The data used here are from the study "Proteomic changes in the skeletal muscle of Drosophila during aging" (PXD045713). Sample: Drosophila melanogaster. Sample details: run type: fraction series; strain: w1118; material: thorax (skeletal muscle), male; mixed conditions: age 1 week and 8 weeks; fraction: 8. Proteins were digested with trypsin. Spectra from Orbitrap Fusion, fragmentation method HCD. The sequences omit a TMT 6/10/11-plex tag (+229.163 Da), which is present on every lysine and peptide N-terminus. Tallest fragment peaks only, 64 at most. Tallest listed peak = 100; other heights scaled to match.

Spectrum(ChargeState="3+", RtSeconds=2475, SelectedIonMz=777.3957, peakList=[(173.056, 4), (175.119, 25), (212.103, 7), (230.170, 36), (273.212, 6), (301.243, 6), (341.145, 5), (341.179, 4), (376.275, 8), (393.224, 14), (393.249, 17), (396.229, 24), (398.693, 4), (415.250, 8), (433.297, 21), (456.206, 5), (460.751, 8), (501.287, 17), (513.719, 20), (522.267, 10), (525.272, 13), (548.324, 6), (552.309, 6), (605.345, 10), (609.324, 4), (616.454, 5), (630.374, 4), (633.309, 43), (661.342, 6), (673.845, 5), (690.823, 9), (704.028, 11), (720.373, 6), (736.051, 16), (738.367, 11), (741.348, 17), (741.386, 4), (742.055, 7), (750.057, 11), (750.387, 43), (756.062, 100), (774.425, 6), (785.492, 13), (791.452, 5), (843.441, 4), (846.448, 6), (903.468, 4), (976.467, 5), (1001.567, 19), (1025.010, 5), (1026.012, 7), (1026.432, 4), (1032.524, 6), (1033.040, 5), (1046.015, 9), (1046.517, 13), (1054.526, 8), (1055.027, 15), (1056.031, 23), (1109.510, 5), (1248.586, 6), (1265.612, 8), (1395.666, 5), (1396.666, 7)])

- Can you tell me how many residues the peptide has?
  A total of 15 residues.

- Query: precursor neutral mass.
  Evaluating 3 × (m/z − 1.00728) gives 2329.165 Da.

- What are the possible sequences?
  M[+15.9949]KDTDSEEEIREAFR
Conf.: almost certain, 99%
Alternatives: none close

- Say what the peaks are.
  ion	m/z
y1	175.119
cleaved tag	230.170
y3	393.224
y6²⁺	396.229
y7²⁺	460.751
y4	522.267
y8²⁺	525.272
y10²⁺	633.309
y5-NH3	661.342
y11²⁺	690.823
y12²⁺	741.348
prec-CH4SO³⁺	756.062
y6-NH3	774.425
b3-CH4SO	785.492
y6	791.452
y7-NH3	903.468
b5-CH4SO	1001.567
y10-NH3	1248.586
y10	1265.612

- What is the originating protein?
  Calmodulin (Cam, P62152), residues 77 to 91; the same sequence is also encoded elsewhere (other genes: 1).

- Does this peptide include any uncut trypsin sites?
  Missed sites: 2, after K2 and R11.

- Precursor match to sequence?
  The expected m/z is 777.3948, making the error +1.2 ppm.

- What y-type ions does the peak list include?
  y1, y3, y4, y6, y7, y8, y10, y11 and y12.